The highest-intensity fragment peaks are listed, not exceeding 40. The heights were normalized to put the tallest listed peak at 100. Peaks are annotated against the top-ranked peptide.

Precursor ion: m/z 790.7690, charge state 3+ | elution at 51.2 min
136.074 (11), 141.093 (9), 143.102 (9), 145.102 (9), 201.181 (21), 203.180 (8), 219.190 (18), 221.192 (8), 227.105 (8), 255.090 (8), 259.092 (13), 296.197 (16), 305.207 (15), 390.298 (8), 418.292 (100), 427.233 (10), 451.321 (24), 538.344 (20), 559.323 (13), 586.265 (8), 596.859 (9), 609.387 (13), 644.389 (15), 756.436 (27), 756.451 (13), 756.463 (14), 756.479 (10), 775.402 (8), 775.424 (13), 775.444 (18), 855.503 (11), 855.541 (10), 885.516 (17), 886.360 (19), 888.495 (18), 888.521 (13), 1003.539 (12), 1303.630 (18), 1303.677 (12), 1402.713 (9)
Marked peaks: 296.197: y3-H2O²⁺, 390.298: a1, 418.292: b1, 451.321: y1, 538.344: y2, 609.387: y3, 644.389: b3, 756.451: y4, 775.424: b4, 855.541: y5, 888.521: b5, 1003.539: b6, 1303.630: b9, 1402.713: b10
Candidates: {"(+304.21)-LPEMIDQGDVLVFASK(+304.21)": "99%"}
Modified residues: an iTRAQ 8-plex tag on the N-terminus and an iTRAQ 8-plex tag on K16; Molecular formula: C93[13C]14H176N24[15N]2O31S; Calculated mass: 2369.3126 Da; Explained intensity: 46%; Cleavages seen: 12 of 15; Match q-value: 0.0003; Precursor neutral mass: 2369.285 Da; Residues whose order the peaks leave open: P2-E3, Q7-D9

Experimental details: The sample under study is from Arachis hypogaea. Experimental condition: run type: fraction series; material: shell; extract: high-pH reversed-phase peptide fraction; itraq channels: mixed treatment conditions. The peptides come from proteins digested with trypsin. Measurements were performed with TripleTOF 5600 as the instrument.